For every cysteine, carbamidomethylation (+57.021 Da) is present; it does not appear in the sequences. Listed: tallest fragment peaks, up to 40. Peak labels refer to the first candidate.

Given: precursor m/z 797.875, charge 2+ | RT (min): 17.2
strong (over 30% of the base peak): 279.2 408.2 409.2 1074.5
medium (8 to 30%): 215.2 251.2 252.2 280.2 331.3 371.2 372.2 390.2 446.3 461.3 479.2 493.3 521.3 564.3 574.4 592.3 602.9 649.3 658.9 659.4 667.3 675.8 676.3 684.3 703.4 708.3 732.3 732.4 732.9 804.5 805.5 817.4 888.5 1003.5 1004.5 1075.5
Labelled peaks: y3 = 331.3 | y5 = 574.4 | y6 = 703.4 | y7 = 817.4 | y8 = 888.5 | y9 = 1003.5 | y10 = 1074.5 | y12^2 = 658.9 | y13^2 = 732.4 | b2 = 279.2 | b3 = 408.2 | b4 = 521.3 | b5 = 592.3 | b3-18 = 390.2 | a2 = 251.2 | a4 = 493.3 | a5 = 564.3 | b3 iso1 = 409.2 | y9 iso1 = 1004.5 | y10 iso1 = 1075.5
Proposed peptides:
* MFEIADANEENALK [0.99]
Monoisotopic mass: 1593.7345 Da; Cleavages seen: 10 of 13; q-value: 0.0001

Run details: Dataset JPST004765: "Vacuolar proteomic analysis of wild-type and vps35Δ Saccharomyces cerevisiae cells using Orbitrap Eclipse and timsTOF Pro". Sample source (organism): Saccharomyces cerevisiae. Protease used: trypsin. The fragment scans are low resolution (about ±0.5 m/z).